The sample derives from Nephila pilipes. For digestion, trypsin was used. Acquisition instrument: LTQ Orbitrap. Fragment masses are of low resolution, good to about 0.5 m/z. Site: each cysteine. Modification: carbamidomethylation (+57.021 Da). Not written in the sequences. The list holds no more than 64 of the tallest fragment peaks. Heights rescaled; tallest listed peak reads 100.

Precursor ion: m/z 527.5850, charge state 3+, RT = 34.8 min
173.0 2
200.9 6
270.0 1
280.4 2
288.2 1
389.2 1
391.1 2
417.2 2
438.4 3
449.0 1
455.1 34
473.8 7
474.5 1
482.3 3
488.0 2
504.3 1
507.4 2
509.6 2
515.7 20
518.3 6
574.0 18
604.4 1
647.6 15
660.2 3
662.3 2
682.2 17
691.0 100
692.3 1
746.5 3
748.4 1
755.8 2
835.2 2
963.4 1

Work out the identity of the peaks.
200.9	b2
280.4	y5(2+)
438.4	y8(2+)
455.1	y13-18(3+)
473.8	y9(2+)
574.0	y11(2+)
647.6	y12(2+)
682.2	y13-18(2+) or y13-17(2+)
691.0	y13(2+)
746.5	y14-18(2+)

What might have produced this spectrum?
AESFSIANSDGNGRR (confidence 99%)

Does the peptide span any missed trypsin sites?
The peptide has 1, after R14.

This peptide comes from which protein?
Uncharacterized protein (NPIL_72661, A0A8X6MMH5), residues 830 to 844.

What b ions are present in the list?
b2.